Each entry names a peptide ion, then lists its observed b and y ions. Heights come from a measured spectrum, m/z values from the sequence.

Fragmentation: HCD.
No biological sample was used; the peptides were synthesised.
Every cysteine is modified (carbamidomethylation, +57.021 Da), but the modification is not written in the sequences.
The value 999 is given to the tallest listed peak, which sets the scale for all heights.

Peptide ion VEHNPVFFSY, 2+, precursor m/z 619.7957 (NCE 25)
182.081 / 460 y1, 229.118 / 10 b2, 269.113 / 999 y2, 338.674 / 30 b6²⁺, 366.177 / 50 b3, 412.208 / 50 b7²⁺
416.182 / 170 y3, 480.220 / 240 b4, 485.743 / 70 b8²⁺, 529.259 / 100 b9²⁺, 563.250 / 70 y4, 577.273 / 50 b5
676.341 / 360 b6, 759.371 / 20 y6, 823.410 / 500 b7, 970.478 / 539 b8, 1057.510 / 170 b9

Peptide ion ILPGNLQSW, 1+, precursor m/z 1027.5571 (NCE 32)
205.097 / 40 y1, 227.175 / 30 b2, 292.129 / 30 y2, 420.188 / 60 y3, 495.293 / 80 b5, 533.272 / 20 y4
608.377 / 40 b6, 736.435 / 40 b7, 801.389 / 999 y7, 823.467 / 10 b8, 914.473 / 40 y8

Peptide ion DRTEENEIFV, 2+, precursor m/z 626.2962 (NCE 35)
118.086 / 50 y1, 265.155 / 380 y2, 272.135 / 20 b2, 437.680 / 70 b7²⁺, 502.226 / 40 b4, 631.268 / 80 b5
745.311 / 150 b6, 874.354 / 999 b7, 987.438 / 320 b8, 1134.506 / 40 b9

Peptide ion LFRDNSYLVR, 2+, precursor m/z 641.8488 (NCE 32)
175.119 / 999 y1, 261.160 / 100 b2, 274.187 / 80 y2, 367.185 / 10 b6²⁺, 387.271 / 70 y3, 417.261 / 100 b3
448.717 / 50 b7²⁺, 505.259 / 20 b8²⁺, 511.773 / 140 y8²⁺, 532.288 / 230 b4, 550.335 / 70 y4, 585.307 / 120 y9²⁺
637.367 / 120 y5, 646.331 / 50 b5, 733.363 / 130 b6, 751.410 / 330 y6, 866.437 / 450 y7, 896.426 / 310 b7
1009.510 / 430 b8, 1108.579 / 310 b9

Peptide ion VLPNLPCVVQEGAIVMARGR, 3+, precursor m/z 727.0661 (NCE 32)
175.119 / 60 y1, 213.160 / 70 b2, 424.255 / 30 b4, 465.769 / 10 y9²⁺, 537.340 / 20 b5, 594.319 / 30 y11²⁺
643.854 / 60 y12²⁺, 693.388 / 30 y13²⁺, 773.403 / 70 y14²⁺, 821.929 / 999 y15²⁺, 878.471 / 130 y16²⁺, 930.530 / 20 y9
935.493 / 80 y17²⁺, 984.019 / 310 y18²⁺, 1059.573 / 20 y10

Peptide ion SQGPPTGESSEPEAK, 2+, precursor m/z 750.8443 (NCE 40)
147.113 / 150 y1, 216.098 / 280 b2, 218.150 / 490 y2, 273.119 / 140 b3, 347.193 / 50 y3, 444.245 / 999 y4
566.262 / 90 y11²⁺, 573.288 / 50 y5, 614.788 / 200 y12²⁺, 660.320 / 90 y6, 747.352 / 170 y7, 876.395 / 50 y8
933.416 / 210 y9, 1034.464 / 150 y10, 1131.516 / 380 y11, 1228.569 / 70 y12, 1285.591 / 70 y13